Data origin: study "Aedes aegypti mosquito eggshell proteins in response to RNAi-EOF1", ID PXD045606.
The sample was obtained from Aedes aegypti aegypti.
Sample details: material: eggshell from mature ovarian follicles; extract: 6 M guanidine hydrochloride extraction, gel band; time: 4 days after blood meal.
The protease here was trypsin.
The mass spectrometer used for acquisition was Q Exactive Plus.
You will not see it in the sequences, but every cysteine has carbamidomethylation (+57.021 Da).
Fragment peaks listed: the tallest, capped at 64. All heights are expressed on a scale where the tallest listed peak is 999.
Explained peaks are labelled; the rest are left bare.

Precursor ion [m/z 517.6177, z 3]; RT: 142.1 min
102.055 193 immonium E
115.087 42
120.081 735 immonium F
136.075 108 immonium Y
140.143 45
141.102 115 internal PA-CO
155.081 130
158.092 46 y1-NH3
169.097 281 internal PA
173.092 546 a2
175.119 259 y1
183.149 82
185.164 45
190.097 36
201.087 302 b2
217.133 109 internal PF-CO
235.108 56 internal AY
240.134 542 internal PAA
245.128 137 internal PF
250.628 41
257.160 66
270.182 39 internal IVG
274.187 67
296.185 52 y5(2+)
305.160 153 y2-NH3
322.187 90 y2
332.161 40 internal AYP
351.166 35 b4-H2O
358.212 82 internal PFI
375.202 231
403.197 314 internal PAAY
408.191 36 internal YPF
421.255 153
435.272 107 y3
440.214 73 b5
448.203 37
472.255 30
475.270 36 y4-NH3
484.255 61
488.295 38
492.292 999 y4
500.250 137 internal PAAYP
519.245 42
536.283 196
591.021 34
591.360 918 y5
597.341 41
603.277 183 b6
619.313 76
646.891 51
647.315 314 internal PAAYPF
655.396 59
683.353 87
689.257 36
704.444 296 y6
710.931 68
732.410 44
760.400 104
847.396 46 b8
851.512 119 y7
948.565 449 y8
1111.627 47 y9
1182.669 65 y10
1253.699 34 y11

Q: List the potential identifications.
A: AEPAAYPFIVGIFR (very high)

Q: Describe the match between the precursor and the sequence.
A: Against the calculated m/z of 517.6170, the error is +1.3 ppm.

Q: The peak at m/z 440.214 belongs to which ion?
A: What appears at m/z 440.214 is b5, namely the first 5 residues (AEPAA), charge 1+.

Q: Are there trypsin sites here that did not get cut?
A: None were missed.